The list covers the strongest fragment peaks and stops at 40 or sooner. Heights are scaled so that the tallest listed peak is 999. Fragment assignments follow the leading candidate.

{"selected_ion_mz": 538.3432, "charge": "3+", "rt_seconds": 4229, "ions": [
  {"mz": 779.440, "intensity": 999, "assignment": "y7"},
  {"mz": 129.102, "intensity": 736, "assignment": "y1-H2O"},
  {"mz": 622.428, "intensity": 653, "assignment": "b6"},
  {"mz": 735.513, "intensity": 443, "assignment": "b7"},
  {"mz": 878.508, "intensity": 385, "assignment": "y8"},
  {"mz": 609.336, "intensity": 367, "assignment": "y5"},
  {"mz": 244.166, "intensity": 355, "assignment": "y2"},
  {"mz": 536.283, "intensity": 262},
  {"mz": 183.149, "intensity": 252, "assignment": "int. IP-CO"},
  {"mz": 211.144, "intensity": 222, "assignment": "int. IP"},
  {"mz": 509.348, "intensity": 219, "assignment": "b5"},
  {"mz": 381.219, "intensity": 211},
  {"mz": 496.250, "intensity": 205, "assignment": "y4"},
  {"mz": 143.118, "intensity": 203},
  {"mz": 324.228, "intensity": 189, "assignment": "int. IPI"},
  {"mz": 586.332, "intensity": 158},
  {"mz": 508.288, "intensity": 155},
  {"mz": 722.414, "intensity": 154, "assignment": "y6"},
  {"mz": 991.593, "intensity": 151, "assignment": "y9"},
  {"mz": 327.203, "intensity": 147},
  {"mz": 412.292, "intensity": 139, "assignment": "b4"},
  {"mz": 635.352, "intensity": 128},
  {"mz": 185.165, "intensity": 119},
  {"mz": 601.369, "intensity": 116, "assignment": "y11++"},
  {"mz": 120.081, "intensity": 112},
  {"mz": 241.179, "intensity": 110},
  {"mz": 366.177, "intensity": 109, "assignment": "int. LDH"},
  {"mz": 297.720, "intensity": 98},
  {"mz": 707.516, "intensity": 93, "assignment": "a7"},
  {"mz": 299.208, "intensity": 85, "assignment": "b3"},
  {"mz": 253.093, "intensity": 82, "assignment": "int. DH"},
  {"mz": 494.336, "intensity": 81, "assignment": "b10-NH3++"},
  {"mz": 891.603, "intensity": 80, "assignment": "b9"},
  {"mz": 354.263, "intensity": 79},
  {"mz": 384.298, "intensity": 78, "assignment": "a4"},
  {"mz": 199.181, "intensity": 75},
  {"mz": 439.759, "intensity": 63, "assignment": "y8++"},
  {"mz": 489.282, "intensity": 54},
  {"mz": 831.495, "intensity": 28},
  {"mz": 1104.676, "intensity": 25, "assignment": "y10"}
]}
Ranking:
1) LKGIPILVGLLDHPK	almost certain
Theoretical neutral mass: 1612.0076 Da; Precursor error: +0.1 ppm; Matched intensity: 76%; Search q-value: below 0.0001

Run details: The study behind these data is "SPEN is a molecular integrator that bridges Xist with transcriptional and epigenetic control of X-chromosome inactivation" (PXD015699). Material from Mus musculus was analysed. The sample: material: nuclear extract; extract: GFP-trap immunoprecipitate. Digestion protease: trypsin. Acquired on Q Exactive HF-X with HCD.